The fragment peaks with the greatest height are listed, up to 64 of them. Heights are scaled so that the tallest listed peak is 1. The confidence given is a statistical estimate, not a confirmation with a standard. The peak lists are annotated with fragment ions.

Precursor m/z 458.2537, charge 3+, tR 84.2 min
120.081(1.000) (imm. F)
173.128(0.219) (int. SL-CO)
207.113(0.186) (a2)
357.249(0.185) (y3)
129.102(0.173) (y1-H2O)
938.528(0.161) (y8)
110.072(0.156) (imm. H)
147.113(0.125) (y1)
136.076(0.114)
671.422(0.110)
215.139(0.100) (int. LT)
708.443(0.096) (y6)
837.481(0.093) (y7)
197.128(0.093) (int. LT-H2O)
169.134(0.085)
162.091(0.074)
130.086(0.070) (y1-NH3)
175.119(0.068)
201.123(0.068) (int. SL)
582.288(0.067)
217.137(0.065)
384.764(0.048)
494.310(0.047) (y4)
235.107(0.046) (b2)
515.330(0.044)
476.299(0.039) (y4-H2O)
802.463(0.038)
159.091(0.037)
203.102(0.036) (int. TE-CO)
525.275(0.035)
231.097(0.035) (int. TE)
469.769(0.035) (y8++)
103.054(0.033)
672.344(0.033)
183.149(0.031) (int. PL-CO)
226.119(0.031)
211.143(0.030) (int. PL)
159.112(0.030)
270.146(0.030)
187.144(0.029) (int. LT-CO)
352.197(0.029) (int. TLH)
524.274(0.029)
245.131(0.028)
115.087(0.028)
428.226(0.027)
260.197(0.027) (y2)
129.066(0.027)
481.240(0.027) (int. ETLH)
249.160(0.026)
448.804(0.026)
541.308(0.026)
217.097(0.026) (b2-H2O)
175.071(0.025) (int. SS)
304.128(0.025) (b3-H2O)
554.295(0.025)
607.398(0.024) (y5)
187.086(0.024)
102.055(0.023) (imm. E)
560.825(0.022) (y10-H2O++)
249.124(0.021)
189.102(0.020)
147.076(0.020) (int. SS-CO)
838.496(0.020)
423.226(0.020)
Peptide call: FSSLTETLHPLK
Chance of being right: 99%
Close rivals: none in contention
Modified residues: none
Elemental formula: C63H101N15O19
Monoisotopic mass: 1371.7398 Da
Bond coverage: 9 of 11
From protein: LysM and putative peptidoglycan-binding domain-containing protein 3 (Lysmd3, Q99LE3)
Species: Mus musculus
Residues whose order the peaks leave open: F1-S2, S3-L4

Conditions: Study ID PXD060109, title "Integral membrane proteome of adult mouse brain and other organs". The biological material was derived from Mus musculus. Sample details: genotype: wild type; material: intestine; extract: integral membrane fraction (carbonate-extracted); time: adult. Enzyme: trypsin.